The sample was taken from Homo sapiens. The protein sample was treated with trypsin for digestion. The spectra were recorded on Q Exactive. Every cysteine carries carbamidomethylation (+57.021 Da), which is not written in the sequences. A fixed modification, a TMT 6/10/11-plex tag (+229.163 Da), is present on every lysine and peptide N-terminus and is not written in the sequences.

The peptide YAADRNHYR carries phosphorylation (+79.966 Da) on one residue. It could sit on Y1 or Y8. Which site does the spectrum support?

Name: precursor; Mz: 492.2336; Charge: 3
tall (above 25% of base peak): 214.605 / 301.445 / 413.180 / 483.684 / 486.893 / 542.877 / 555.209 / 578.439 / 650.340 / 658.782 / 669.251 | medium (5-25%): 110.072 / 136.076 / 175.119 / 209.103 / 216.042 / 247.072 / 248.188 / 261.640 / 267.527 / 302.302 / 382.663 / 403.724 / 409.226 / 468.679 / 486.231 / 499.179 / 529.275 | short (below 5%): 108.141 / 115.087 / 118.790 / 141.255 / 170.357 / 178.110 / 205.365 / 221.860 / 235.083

YAADRNHY(ph)R, with Y8 as the site. y5++ at 413.180, b4+ at 650.340 and y4+ at 669.251 can be explained by Y8 but not by Y1.

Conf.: 0.90
Fragment annotation:
| m/z | ion |
|---|---|
| 650.340 | b4+ |
| 669.251 | y4+ |
| 413.180 | y5++ |
| 555.209 | y3+ |
| 486.231 | prec-H2O+++ |
| 529.275 | b7++ |
| 403.724 | b5++ |
| 175.119 | y1+ |
| 216.042 | imm Y(ph) |
| 110.072 | imm H |
| 136.076 | imm Y |